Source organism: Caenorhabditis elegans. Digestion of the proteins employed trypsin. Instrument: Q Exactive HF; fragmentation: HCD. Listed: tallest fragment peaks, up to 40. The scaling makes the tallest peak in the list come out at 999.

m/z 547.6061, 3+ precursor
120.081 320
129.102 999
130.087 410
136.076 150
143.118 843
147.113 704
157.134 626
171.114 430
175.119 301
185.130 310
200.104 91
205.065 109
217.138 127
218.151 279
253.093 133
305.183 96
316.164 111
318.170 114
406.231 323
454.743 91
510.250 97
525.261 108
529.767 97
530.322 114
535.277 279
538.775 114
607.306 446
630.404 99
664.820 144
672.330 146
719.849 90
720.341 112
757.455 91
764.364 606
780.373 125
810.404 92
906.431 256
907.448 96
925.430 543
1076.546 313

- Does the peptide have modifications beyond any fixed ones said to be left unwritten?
  Negative.

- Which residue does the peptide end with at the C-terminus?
  K (lysine).

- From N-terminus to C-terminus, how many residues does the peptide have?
  15 residues.

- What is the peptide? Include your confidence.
  1) IAQDHGISFHETSAK	0.99

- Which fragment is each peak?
  - 147.113: y1
- 218.151: y2
- 305.183: y3
- 406.231: y4
- 535.277: y5
- 672.330: y6
- 906.431: y8
- 1076.546: y10
- 538.775: y10(2+)
- 607.306: y11(2+)
- 664.820: y12(2+)
- 764.364: y14(2+)
- 185.130: b2
- 129.102: y1-18
- 130.087: y1-17
- 529.767: y10-18(2+)
- 719.849: y13-18(2+)
- 720.341: y13-17(2+)
- 157.134: a2
- 143.118: int. GI-28
- 171.114: int. GI
- 200.104: int. AQ
- 253.093: int. DH
- 120.081: imm. F

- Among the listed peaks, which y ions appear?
  y1, y2, y3, y4, y5, y6, y8, y10, y11, y12 and y14.

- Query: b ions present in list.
  b2.

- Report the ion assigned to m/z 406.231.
  m/z: 406.231 | Ion: y4 | Description: the last 4 residues (TSAK), charge 1+